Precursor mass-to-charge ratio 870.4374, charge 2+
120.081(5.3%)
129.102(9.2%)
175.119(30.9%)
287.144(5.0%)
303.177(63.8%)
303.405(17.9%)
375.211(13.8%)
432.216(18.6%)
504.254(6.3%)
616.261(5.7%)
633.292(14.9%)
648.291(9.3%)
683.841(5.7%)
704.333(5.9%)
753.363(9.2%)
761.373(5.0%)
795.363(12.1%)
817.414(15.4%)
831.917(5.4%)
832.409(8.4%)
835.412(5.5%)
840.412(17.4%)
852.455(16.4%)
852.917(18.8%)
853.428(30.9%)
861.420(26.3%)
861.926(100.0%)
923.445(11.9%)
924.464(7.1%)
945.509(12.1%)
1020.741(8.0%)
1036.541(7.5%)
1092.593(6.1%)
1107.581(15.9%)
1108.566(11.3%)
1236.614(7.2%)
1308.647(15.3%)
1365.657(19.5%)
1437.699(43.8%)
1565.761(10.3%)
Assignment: AFREEAIKFSEEQR (prob. 99%)
Mods: none | Molecular formula: C76H118N22O25 | Precursor error: -2.1 ppm | Bond coverage: 11 of 13 | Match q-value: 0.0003 | From protein: X-ray repair cross-complementing protein 5 (XRCC5, P13010) | Species: Homo sapiens | Neutral mass: 1738.860 Da | Order not shown by the fragments: A1-F2, S10-E11
Assignments: 861.926: precursor-NH3++, 303.177: y2, 1437.699: b12, 175.119: y1, 861.420: precursor-H2O++, 1365.657: y11, 432.216: y3, 1107.581: y9, 817.414: b7, 1308.647: b11, 633.292: b5, 375.211: b3, 795.363: y6, 945.509: b8, 923.445: y7, 1565.761: b13, 648.291: y5, 1036.541: y8, 1236.614: y10, 504.254: b4, 1092.593: b9, 704.333: b6, 616.261: b5-NH3, 120.081: immonium F, 761.373: y12++

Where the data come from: Sample species: Homo sapiens. The study searches for proteins that bind cFeimin in human skeletal muscle cells. Flag-tagged cFeimin was overexpressed by adenoviral infection in HSkMC cells, pulled down with anti-Flag beads after 48 h of differentiation, and two SDS-PAGE gel regions were analysed by mass spectrometry. The sample: strain: HSkMC; material: skeletal muscle cells; genotype: overexpression of Flag-tagged cFeimin; treatment: adenoviral infection; bait Flag-cFeimin; time: 48 h differentiation; extract: anti-Flag (DYKDDDK) agarose pull-down; fraction: gel region 75-150 kDa. Proteins were digested with trypsin. Spectra were acquired by HCD fragmentation; the instrument was Orbitrap Fusion.